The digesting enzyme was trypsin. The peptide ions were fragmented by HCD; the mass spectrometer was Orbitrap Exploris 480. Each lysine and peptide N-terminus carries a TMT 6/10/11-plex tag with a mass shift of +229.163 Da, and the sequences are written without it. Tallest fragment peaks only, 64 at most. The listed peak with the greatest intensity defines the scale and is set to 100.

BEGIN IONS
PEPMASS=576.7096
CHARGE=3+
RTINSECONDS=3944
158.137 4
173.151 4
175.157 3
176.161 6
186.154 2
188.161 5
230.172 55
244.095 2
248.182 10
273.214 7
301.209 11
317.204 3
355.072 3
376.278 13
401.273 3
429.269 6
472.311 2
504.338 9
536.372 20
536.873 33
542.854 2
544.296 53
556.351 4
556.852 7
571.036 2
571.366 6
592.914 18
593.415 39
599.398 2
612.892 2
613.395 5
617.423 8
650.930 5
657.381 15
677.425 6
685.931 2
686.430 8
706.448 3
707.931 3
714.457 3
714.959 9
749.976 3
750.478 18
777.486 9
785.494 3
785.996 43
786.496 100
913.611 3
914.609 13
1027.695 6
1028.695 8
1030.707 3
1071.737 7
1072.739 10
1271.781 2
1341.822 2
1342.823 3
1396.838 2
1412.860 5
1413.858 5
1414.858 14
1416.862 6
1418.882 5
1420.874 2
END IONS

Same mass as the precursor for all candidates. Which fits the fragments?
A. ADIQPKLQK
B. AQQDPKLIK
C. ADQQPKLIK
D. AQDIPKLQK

Answer: D
Ion types: b and y; matched: 10 for A, 4 for B, 5 for C and 13 for D.

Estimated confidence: 99%
Annotated peaks: 230.172 (cleaved tag), 544.296 (b3), 536.372 (y5^2), 592.914 (y6^2), 657.381 (b4), 376.278 (y1), 301.209 (b1), 504.338 (y2), 617.423 (y3), 273.214 (a1), 1071.737 (y5), 429.269 (b2), 556.351 (b6^2), 714.457 (y8^2), 401.273 (a2), 571.036 (p-NH3^3), 612.892 (b7^2)